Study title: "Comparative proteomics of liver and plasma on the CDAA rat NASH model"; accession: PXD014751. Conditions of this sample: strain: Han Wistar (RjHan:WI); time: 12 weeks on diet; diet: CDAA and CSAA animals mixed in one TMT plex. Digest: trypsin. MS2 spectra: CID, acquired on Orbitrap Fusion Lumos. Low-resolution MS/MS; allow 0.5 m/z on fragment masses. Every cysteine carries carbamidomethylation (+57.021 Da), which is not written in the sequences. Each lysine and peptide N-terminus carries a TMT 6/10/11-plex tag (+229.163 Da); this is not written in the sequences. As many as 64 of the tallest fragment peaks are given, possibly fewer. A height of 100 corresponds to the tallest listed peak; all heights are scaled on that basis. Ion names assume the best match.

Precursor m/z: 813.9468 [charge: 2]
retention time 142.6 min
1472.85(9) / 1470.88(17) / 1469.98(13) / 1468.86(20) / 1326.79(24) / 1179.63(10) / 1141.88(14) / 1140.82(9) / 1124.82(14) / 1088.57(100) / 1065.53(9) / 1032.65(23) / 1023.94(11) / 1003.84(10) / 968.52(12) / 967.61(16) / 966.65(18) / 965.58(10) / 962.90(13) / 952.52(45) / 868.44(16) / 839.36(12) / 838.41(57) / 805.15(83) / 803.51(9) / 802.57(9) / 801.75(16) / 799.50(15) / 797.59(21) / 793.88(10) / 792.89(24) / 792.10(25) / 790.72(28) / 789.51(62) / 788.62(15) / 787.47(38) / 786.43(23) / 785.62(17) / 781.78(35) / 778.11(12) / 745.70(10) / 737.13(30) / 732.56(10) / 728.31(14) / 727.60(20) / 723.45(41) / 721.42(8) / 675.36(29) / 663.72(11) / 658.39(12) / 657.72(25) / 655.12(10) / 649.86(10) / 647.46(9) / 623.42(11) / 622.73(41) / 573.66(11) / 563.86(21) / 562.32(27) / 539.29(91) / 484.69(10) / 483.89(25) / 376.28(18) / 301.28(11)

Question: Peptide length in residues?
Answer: It has 10 residues.

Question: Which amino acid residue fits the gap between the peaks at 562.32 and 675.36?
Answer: The interval measures 113.04 and matches leucine or isoleucine (L/I), residue mass 113.08.

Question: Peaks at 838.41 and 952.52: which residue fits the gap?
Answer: Delta = 114.11; match: asparagine (N) (residue mass 114.04).

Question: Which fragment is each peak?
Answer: 539.29 -> y2+ +KY; 838.41 -> y5+ +PSD; 952.52 -> y6+ +N; 1065.53 -> y7+ +I; 1179.63 -> y8+ +N; 1326.79 -> y9+ +F; 301.28 -> b1+ +A; 562.32 -> b3+ +FN; 675.36 -> b4+ +I; 789.51 -> b5+ +N; 1088.57 -> b8+ +PSD; 723.45 -> b9++ +K; 658.39 -> b4-NH3+; 868.44 -> b6-H2O+; 647.46 -> a4+; 805.15 -> precursor-H2O++; 839.36 -> y5+ isotope

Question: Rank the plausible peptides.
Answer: {"AFNINPSDKY": "99%"}

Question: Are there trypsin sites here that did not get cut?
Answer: 1: after K9.

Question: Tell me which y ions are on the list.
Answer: y2, y5, y6, y7, y8 and y9.

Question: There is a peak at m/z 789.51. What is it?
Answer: The signal at m/z 789.51 is annotated b5+: the first 5 residues (AFNIN), charge 1+.